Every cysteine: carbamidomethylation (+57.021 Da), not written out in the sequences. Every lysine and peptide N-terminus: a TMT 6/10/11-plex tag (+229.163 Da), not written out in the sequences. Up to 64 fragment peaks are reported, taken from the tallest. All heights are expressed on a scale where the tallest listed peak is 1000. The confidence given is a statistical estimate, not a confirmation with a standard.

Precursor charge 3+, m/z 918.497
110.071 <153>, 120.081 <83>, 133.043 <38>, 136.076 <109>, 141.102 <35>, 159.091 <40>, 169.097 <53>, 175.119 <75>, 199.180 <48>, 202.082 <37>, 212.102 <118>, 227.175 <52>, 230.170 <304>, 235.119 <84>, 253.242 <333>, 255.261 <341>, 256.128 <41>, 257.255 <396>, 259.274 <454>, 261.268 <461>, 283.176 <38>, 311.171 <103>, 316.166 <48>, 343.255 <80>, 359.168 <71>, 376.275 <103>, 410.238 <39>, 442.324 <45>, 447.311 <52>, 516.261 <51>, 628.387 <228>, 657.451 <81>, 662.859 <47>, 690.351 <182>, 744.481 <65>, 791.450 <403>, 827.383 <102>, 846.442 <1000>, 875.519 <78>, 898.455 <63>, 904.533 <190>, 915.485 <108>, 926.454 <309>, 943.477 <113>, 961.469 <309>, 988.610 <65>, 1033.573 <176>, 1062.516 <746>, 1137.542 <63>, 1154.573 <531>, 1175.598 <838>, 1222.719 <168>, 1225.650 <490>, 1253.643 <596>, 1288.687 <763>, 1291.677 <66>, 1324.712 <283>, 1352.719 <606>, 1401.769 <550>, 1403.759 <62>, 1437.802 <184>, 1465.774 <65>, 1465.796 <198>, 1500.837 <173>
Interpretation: NGDRDGVPNVVIILTDGVSNINSR
Confidence: 50%
Could also be: NGDRDGVPNVVLILTDGVSNINSR (50%)
Explained peaks (first sequence): 846.442 = y8, 1175.598 = y11, 1288.687 = y12, 1062.516 = y10, 1352.719 = b11, 1253.643 = b10, 1401.769 = y13, 1154.573 = b9, 1225.650 = a10, 791.450 = y15-H2O^2, 961.469 = y9, 926.454 = b7-NH3, 230.170 = whole tag, 1324.712 = a11, 1465.796 = b12, 1437.802 = a12, 690.351 = y6, 1500.837 = y14, 212.102 = internal PN, 943.477 = b7, 915.485 = a7, 311.171 = internal VPN, 827.383 = b6-NH3, 175.119 = y1, 359.168 = y3-NH3, 1137.542 = b9-NH3, 227.175 = internal II, 516.261 = b3, 199.180 = internal II-CO, 410.238 = internal VPNV, 202.082 = internal SN

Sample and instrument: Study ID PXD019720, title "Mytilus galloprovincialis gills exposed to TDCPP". In terms of species, the sample is from Mytilus galloprovincialis. Experimental condition: run type: fraction series; material: gills; mixed conditions: control, solvent control (acetone) and TDCPP 10 µg/L at 7 and 28 days; extract: high pH reversed-phase peptide fraction; fraction: fraction 5. The enzyme used for digestion was trypsin. The instrument was LTQ Orbitrap Elite.